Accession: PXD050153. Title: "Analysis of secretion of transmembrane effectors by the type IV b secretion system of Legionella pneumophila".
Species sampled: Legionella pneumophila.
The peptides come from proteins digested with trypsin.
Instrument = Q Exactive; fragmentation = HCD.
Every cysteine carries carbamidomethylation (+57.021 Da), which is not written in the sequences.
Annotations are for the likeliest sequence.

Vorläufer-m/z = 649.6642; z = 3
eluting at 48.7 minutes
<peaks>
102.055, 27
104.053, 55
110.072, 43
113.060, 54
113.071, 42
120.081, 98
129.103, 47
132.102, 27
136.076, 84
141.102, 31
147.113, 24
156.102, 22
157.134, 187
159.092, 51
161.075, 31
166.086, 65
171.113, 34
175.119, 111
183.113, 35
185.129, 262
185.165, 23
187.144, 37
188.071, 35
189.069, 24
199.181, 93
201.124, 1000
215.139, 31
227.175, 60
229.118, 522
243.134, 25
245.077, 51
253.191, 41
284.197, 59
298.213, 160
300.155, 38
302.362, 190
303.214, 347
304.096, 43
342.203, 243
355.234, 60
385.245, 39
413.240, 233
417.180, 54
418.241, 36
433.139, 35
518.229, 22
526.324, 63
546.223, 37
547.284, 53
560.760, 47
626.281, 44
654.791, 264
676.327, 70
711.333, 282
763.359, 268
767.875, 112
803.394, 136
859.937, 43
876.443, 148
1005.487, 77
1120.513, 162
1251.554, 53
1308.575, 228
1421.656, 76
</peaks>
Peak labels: 175.119 [y1], 303.214 [y2], 418.241 [y3], 547.284 [y4], 676.327 [y5], 763.359 [y6], 876.443 [y7], 1005.487 [y8], 1120.513 [y9], 560.760 [y9 2+], 1251.554 [y10], 626.281 [y10 2+], 1308.575 [y11], 654.791 [y11 2+], 1421.656 [y12], 711.333 [y12 2+], 767.875 [y13 2+], 803.394 [y14 2+], 859.937 [y15 2+], 229.118 [b2], 342.203 [b3], 413.240 [b4], 526.324 [b5], 201.124 [a2], 385.245 [a4], 157.134 [int. IA-CO], 161.075 [int. GM-CO], 171.113 [int. LG], 185.129 [int. IA], 189.069 [int. GM], 199.181 [int. II-CO], 215.139 [int. EL-CO], 227.175 [int. II], 243.134 [int. EL], 245.077 [int. DE], 284.197 [int. ILG], 298.213 [int. IIA], 304.096 [int. GMD], 355.234 [int. AILG], 417.180 [int. LGMD], 433.139 [int. GMDE], 102.055 [immonium E], 104.053 [immonium M]
Candidate sequences:
- DIIAILGMDELSEEDKR | high
Chemical formula: C82H139N21O31S
Matched intensity: 85%
Backbone bonds with an ion: 15 of 16
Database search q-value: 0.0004
Protein match: ATP synthase subunit beta (atpD, Q5ZRA1)
Species: Legionella pneumophila
Residues the ladder does not order: D1-I2